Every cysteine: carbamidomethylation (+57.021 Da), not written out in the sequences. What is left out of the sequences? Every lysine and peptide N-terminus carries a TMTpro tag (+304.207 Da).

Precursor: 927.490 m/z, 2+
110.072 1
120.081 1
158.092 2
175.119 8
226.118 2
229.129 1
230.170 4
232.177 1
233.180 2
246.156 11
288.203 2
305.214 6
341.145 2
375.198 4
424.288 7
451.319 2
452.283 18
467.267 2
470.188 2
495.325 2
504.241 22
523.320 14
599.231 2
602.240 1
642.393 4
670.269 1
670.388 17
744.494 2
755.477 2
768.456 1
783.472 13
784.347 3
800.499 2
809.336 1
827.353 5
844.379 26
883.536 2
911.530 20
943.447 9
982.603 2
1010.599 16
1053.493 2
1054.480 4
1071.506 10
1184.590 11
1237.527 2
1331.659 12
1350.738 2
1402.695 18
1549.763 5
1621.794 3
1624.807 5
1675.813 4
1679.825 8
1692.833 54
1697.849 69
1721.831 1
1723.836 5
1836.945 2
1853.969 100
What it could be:
1) FAFIQVPQDEEAR	0.99
Theoretical neutral mass: 1852.9644 Da | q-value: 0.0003 | Protein's organism: Python bivittatus | Precursor neutral mass: 1852.965 Da | Order not shown by the fragments: P7-D9
Marked peaks: imm(F) = 120.08, y1-NH3 = 158.09, y1 = 175.12, internal PQ = 226.12, y2-NH3 = 229.13, y2 = 246.16, whole tag = 305.21, internal PQD = 341.15, y3 = 375.20, a1 = 424.29, b1 = 452.28, internal PQDE = 470.19, a2 = 495.33, y4 = 504.24, b2 = 523.32, internal PQDEE = 599.23, y5-NH3 = 602.24, a3 = 642.39, internal PQDEEA = 670.27, b3 = 670.39, a4 = 755.48, b4 = 783.47, y7-NH3 = 827.35, y7 = 844.38, a5 = 883.54, b5 = 911.53, y8 = 943.45, a6 = 982.60, b6 = 1010.60, y9-H2O = 1053.49, y9-NH3 = 1054.48, y9 = 1071.51, y10 = 1184.59, y11 = 1331.66, b9 = 1350.74, y12 = 1402.70, precursor = 1853.97

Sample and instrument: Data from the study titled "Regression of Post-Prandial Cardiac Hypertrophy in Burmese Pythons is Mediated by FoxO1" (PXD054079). The sample material stems from Python bivittatus. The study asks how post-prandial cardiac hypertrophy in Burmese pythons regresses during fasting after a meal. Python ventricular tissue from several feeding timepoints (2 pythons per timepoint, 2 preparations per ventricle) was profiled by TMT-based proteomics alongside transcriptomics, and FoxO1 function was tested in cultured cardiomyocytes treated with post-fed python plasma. The sample: material: heart ventricle tissue; mixed: pooled feeding timepoints (TMT multiplex). Proteins were cut into peptides with trypsin. What were the spectra measured on? Q Exactive HF-X. Fragments with a clear isotope pattern were recalculated as singly charged ions.